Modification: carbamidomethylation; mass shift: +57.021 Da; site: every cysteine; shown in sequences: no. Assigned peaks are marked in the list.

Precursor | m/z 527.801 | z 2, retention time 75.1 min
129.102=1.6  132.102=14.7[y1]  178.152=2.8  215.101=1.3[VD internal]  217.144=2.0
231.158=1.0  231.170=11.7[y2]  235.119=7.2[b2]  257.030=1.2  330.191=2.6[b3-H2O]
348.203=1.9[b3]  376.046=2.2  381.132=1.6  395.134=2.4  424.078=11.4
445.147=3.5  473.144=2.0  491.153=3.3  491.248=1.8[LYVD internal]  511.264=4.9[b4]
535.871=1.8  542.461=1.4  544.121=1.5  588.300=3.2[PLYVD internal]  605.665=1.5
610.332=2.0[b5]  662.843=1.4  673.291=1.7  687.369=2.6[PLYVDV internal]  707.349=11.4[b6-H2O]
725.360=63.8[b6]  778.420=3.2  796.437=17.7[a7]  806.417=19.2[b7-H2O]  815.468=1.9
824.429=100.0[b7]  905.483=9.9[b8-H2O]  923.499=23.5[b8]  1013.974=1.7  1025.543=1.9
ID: HPLYVDVVL
Confidence: firm, 99%
Modified residues: none
Molecular formula: C51H79N11O13
Calculated monoisotopic mass: 1053.5859 Da
Share of listed intensity explained: 85%
Bonds covered: 7 of 8
Protein match: Interleukin-17 receptor A (IL17RA, Q96F46)
Taxon: Homo sapiens
Observed mass: 1053.587 Da

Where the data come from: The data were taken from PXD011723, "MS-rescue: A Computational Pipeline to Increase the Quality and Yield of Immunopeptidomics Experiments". Origin (species): Homo sapiens. Experimental condition: strain: Jurkat; material: cells; health: T-cell acute lymphoblastic leukemia; treatment: lysis with sodium deoxycholate; dose: 0.25% (w/v); extract: HLA class I immunoprecipitation (W6/32); fraction: pooled odd fractions. No protease step here; the peptides were measured undigested. The instrument used was Orbitrap Fusion Lumos.